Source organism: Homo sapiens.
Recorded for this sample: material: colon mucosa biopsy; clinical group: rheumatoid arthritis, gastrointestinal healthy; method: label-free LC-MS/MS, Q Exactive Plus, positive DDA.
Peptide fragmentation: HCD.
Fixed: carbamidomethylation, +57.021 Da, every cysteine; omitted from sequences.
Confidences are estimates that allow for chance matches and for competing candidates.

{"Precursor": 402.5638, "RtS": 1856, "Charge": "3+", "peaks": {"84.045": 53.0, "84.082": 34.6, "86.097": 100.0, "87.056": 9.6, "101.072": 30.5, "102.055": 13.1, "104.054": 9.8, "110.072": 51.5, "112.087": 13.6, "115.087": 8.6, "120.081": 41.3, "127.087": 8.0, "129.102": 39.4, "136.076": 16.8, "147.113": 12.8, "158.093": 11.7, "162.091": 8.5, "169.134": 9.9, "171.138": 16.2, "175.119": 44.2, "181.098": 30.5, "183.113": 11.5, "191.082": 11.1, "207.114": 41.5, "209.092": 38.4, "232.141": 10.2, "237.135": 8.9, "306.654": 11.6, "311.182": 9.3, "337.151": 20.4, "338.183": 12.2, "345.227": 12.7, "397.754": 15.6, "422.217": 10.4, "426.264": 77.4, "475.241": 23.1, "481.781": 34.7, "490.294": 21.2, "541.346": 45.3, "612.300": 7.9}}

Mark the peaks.
- y1 +R, 175.119
- y2 +G, 232.141
- y3 +L, 345.227
- y5 +PV, 541.346
- y7 2+ +PR, 397.754
- y8 2+ +G, 426.264
- y9 2+ +Q, 490.294
- y1-NH3, 158.093
- y9-NH3 2+, 481.781
- b2-H2O, 209.092
- b3-H2O, 337.151
- a1, 102.055
- int GPR, 311.182
- imm. E-H2O, 84.045
- imm. L/I, 86.097
- imm. Q, 101.072
- imm. R-NH3, 112.087

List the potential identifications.
EPQGPRPVLGR
Match probability: 0.99

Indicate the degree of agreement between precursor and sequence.
The theoretical value, m/z 402.5632, yields a relative error of +1.6 ppm.

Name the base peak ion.
The identity of the m/z 86.097 peak is imm. L/I: the immonium ion of leucine or isoleucine.

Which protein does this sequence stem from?
START domain-containing protein 10 (STARD10, Q9Y365), residues 9 to 19.

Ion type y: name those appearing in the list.
y1, y2, y3, y5, y7, y8 and y9.